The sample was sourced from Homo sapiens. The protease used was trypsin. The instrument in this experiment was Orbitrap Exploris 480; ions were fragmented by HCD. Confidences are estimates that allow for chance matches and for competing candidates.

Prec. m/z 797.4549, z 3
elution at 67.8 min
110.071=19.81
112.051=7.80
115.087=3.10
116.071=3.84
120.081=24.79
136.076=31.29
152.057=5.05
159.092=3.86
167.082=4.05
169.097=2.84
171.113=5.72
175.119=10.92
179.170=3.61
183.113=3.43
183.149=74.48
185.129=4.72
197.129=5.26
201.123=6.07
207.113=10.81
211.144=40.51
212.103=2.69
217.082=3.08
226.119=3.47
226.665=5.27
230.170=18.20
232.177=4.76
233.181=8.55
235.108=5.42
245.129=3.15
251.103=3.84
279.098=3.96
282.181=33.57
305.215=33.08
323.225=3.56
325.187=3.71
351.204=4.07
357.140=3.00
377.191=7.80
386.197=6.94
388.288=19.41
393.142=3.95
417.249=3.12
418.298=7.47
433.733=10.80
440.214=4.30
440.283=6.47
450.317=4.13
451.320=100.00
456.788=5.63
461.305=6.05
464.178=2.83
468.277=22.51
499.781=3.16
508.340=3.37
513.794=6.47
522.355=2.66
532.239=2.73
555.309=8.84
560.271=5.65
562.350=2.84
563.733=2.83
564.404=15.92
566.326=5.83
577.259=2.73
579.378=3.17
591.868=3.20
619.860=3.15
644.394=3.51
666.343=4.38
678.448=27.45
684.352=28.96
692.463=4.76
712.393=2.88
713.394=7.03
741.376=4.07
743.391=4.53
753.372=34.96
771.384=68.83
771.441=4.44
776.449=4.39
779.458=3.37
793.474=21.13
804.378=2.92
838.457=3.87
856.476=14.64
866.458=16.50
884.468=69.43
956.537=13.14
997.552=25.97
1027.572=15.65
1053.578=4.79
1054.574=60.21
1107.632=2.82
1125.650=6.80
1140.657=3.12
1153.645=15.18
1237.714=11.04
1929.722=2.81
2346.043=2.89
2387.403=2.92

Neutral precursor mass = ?
Subtract 1.00728 from the m/z and multiply the result by 3: 2389.343 Da.

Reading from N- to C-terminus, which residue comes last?
Lysine (K).

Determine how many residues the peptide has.
It contains 16 residues.

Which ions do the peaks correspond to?
451.320 (y1 +K(tmtpro)) | 564.404 (y2 +I) | 678.448 (y3 +N) | 793.474 (y4 +D) | 956.537 (y5 +Y) | 1027.572 (y6 +A) | 1140.657 (y7 +I) | 1237.714 (y8 +P) | 468.277 (b1 +(tmtpro)-Y) | 555.309 (b2 +S) | 684.352 (b3 +E) | 771.384 (b4 +S) | 884.468 (b5 +L) | 997.552 (b6 +L) | 1054.574 (b7 +G) | 1153.645 (b8 +V) | 776.449 (y4-NH3) | 666.343 (b3-H2O) | 753.372 (b4-H2O) | 866.458 (b5-H2O) | 440.283 (a1) | 743.391 (a4) | 856.476 (a5) | 1125.650 (a8) | 171.113 (int. LG) | 183.113 (int. SL-H2O) | 183.149 (int. PI-CO) | 185.129 (int. IA) | 197.129 (int. VP) | 201.123 (int. SL) | 207.113 (int. AY-CO) | 211.144 (int. PI) | 217.082 (int. SE) | 235.108 (int. AY) | 251.103 (int. YD-CO) | 279.098 (int. YD) | 282.181 (int. PIA) | 393.142 (int. YDN) | 464.178 (int. AYDN) | 560.271 (int. PIAYD) | 136.076 (immonium Y) | 305.215 (whole tag)

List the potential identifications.
(tmtpro)-YSESLLGVPIAYDNIK(tmtpro)
Confidence: 99%
Not ruled out: none

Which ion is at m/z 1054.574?
The ion b7 gives the peak at m/z 1054.574; it corresponds to the first 7 residues (YSESLLG), charge 1+.

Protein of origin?
DNA-directed RNA polymerase I subunit RPA43 (POLR1F, Q3B726), residues 82 to 97.